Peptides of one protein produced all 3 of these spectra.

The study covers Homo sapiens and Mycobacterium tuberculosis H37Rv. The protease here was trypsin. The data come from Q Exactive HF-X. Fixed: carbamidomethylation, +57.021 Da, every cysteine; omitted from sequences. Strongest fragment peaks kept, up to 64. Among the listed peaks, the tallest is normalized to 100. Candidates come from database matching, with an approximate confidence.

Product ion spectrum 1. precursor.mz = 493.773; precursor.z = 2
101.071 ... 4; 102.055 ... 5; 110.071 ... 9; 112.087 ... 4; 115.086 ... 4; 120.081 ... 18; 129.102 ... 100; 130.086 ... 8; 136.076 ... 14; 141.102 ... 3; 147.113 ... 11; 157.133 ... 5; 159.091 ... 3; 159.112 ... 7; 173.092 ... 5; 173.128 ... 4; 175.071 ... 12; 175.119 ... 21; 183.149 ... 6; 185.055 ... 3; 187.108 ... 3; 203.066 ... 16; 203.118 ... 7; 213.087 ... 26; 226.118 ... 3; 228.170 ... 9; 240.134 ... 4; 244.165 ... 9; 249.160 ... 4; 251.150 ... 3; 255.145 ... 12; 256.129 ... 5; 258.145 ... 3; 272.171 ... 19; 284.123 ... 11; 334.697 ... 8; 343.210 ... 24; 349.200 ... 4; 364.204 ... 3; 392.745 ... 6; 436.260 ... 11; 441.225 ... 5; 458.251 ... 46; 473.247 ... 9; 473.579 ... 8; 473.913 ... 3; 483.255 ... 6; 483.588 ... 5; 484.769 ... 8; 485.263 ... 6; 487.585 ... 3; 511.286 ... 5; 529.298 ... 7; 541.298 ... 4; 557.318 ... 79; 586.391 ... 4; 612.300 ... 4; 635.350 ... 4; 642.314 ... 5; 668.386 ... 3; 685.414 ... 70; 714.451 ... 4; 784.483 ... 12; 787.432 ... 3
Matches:
1) DSVKVWPR (99%)
Matched peaks:
- 557.318: y4+
- 685.414: y5+
- 458.251: y3+
- 343.210: y5++
- 175.119: y1+
- 272.171: y2+
- 203.066: b2+
- 175.071: a2+
- 784.483: y6+
- 255.145: y2-NH3+
- 284.123: b3-H2O+
- 436.260: y7++
- 228.170: VK internal
- 484.769: precursor-H2O++
- 334.697: y5-NH3++
- 159.112: SV-CO internal
- 529.298: b5+
- 485.263: precursor-NH3++
- 392.745: y6++
- 511.286: b5-H2O+
- 441.225: y3-NH3+
- 112.087: immonium R-NH3
- 187.108: SV internal
- 668.386: y5-NH3+
- 159.091: immonium W
- 185.055: b2-H2O+

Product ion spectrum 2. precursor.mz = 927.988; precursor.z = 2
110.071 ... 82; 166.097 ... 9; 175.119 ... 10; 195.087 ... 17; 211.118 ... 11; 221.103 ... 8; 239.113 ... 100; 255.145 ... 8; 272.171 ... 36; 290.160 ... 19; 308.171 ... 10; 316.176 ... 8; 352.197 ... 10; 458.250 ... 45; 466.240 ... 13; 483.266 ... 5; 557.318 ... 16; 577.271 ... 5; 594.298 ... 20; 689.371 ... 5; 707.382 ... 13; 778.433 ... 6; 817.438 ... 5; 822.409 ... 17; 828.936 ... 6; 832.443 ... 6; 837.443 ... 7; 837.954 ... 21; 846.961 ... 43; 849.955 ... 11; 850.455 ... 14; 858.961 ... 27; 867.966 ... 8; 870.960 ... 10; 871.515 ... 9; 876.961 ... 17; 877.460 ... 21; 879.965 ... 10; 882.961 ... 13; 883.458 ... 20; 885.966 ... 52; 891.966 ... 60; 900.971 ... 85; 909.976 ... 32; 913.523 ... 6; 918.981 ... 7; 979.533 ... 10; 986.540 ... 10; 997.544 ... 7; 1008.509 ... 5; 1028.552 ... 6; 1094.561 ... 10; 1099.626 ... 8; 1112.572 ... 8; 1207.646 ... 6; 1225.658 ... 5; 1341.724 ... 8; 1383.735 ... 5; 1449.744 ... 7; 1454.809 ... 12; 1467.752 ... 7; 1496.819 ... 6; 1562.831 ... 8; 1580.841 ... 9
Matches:
1) HTLNQIDSVK(+162.05)VWPR (90%)
Matched peaks:
- 239.113: b2+
- 110.071: immonium H
- 458.250: y3+
- 272.171: y2+
- 594.298: b5+
- 822.409: b7+
- 557.318: y4+
- 850.455: y13-H2O++
- 466.240: b4+
- 707.382: b6+
- 211.118: a2+
- 175.119: y1+
- 352.197: b3+
- 255.145: y2-NH3+
- 221.103: b2-H2O+
- 918.981: precursor-H2O++
- 577.271: b5-NH3+
- 1008.509: b9+
- 689.371: b6-H2O+

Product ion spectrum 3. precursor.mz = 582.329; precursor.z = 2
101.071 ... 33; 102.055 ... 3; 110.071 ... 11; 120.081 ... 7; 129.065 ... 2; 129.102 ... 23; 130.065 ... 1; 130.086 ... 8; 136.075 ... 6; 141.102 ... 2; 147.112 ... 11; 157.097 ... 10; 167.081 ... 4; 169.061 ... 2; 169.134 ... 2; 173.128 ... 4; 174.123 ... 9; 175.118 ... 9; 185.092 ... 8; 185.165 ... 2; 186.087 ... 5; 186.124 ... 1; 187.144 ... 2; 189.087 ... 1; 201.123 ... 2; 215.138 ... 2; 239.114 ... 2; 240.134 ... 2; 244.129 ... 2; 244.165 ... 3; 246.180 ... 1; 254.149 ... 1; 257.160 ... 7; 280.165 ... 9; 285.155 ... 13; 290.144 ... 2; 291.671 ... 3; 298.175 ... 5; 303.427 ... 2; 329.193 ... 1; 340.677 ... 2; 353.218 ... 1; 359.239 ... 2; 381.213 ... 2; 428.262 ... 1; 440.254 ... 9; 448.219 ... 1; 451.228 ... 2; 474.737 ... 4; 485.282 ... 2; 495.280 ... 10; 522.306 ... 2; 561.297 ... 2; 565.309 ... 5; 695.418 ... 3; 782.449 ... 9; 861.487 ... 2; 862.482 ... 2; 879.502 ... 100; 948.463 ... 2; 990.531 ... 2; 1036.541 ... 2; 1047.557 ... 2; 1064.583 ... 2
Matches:
1) VGQPSIPGGPVR (99%)
Matched peaks:
- 879.502: y9+
- 101.071: immonium Q
- 129.102: a2+
- 285.155: b3+
- 495.280: y10-H2O++
- 157.097: b2+
- 782.449: y8+
- 440.254: y9++
- 175.118: y1+
- 280.165: PSI-H2O internal
- 185.092: PS internal
- 257.160: a3+
- 298.175: PSI internal
- 186.087: GQ internal
- 173.128: SI-CO internal
- 167.081: PS-H2O internal
- 695.418: y7+
- 291.671: y6++
- 1064.583: y11+
- 201.123: SI internal
- 990.531: y10-NH3+
- 862.482: y9-NH3+
- 485.282: y5+
- 861.487: y9-H2O+
- 1047.557: y11-NH3+
- 451.228: b5-H2O+
- 254.149: GPV internal
- 428.262: y4+

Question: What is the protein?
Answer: Alpha-2-HS-glycoprotein (AHSG, P12763, Bos taurus).

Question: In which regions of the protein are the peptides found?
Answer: HTLNQIDSVKVWPR (58-71), DSVKVWPR (64-71), VGQPSIPGGPVR (337-348).

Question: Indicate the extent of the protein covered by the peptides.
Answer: The covered part amounts to 26 of 359 residues (7%).